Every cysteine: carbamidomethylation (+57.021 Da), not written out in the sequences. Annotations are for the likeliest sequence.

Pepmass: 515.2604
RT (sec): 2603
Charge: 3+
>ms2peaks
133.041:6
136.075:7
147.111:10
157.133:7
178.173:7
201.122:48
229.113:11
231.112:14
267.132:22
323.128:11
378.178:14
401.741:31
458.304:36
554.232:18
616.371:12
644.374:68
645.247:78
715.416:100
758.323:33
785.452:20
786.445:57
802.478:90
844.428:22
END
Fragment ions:
- 458.304: y4
- 644.374: y6 +GE
- 715.416: y7 +A
- 786.445: y8 +A
- 645.247: b5
- 323.128: b5^2
- 758.323: b6 +I
Peptide candidates:
1) HFAECIAAGEAVLR (prob. 0.90)
Mods: only the fixed ones | Molecular formula: C67H106N20O20S | Precursor mass error: -1.2 ppm | Intensity explained: 53% | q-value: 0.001 | Protein's organism: Drosophila melanogaster

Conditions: The sample was obtained from Drosophila melanogaster. The sample: strain: S2 cells; material: nuclear extract; extract: immunoprecipitation eluate. The protein sample was treated with trypsin for digestion. The mass spectrometer used for acquisition was Orbitrap Fusion Lumos.